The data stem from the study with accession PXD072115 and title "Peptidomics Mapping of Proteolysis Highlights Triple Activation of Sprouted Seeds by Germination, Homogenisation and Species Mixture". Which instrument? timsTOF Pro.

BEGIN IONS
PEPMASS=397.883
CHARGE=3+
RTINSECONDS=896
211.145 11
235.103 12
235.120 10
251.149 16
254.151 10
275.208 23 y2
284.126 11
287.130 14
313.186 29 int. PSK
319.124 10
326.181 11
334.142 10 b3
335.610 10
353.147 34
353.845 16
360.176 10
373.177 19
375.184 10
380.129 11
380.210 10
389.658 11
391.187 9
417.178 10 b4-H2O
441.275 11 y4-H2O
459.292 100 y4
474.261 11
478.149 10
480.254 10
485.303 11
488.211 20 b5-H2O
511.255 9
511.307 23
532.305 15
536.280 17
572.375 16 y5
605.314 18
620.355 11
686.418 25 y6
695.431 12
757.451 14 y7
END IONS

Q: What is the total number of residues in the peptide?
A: The peptide is 11 residues long.

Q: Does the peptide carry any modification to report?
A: No, nothing to report.

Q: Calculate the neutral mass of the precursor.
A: A neutral mass of 1190.627 Da follows from (m/z − 1.00728) × 3.

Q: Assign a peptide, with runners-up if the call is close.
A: GFETANLPSKK
Confidence: 0.99